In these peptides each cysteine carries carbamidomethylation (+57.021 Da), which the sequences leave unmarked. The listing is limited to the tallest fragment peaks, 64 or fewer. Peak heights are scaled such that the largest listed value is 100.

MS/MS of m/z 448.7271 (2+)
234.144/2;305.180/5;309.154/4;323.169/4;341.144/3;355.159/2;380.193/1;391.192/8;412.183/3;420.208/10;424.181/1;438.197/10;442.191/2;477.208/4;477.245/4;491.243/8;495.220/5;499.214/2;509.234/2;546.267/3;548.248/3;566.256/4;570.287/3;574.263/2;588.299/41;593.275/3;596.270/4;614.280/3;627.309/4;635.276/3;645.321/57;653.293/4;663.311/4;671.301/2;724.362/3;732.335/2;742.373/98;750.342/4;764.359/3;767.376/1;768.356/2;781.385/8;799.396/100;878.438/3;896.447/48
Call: PGPGPADASK
How sure: 99%
Alternatives: n/a
Mods: none | Explained intensity: 89% | Termini: one end was not made by the enzyme
Marked peaks: 234.144 -> y2, 305.180 -> y3, 309.154 -> b4, 323.169 -> y7^2, 341.144 -> internal GPAD, 355.159 -> internal PADA, 391.192 -> y9-18^2, 420.208 -> y4, 438.197 -> internal PGPAD, 442.191 -> internal PADAS, 477.245 -> b6, 491.243 -> y5, 509.234 -> internal PGPADA, 570.287 -> y6-18, 574.263 -> b7-18, 588.299 -> y6, 627.309 -> y7-18, 645.321 -> y7, 663.311 -> b8, 724.362 -> y8-18, 732.335 -> b9-18, 742.373 -> y8, 750.342 -> b9, 781.385 -> y9-18, 799.396 -> y9, 896.447 -> p

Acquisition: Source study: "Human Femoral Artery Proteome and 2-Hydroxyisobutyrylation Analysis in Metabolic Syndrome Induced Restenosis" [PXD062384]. The sample was sourced from Homo sapiens. Proteolytic enzyme: trypsin. Tandem mass spectra were obtained on timsTOF Pro. Fragments with a clear isotope pattern were recalculated as singly charged ions.